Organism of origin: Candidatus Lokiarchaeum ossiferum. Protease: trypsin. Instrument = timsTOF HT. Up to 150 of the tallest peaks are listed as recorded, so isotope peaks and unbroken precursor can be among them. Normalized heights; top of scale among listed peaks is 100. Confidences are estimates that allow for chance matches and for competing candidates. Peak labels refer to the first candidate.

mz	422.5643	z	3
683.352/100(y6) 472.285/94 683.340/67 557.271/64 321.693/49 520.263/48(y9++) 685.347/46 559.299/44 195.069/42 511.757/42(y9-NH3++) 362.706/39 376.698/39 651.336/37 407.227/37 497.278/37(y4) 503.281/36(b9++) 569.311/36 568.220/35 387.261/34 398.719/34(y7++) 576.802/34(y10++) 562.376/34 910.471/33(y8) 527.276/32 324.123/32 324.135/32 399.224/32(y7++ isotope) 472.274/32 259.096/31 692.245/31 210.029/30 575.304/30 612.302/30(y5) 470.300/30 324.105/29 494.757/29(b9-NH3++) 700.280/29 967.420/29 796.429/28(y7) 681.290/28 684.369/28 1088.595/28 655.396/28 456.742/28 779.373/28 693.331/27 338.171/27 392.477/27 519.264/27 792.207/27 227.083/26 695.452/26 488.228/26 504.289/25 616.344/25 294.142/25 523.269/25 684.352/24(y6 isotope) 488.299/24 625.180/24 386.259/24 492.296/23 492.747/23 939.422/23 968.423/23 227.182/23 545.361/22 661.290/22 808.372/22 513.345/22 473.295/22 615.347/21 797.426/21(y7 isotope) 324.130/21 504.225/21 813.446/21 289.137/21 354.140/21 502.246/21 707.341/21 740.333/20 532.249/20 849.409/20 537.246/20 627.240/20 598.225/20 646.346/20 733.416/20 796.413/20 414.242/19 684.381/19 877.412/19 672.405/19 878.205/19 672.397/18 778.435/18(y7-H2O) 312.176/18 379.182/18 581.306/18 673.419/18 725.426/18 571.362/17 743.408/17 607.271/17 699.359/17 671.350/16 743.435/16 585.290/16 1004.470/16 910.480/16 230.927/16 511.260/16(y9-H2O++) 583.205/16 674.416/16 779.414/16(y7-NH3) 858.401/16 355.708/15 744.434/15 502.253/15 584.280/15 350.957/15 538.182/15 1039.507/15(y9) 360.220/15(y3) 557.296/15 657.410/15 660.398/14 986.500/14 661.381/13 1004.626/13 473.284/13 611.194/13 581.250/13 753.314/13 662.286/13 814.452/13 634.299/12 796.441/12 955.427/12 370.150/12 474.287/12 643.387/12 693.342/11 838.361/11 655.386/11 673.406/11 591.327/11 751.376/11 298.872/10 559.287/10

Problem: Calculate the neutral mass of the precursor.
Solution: Neutral mass = 3 × (m/z − 1.00728) = 1264.671 Da.

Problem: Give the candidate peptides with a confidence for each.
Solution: LIENIADHVNK (very strong, 99%)

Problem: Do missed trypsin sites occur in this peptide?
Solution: No.

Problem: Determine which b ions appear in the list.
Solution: b9.

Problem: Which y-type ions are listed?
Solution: y3, y4, y5, y6, y7, y8, y9 and y10.

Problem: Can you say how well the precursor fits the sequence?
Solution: Theoretical m/z = 422.5665, thus error = -5.1 ppm.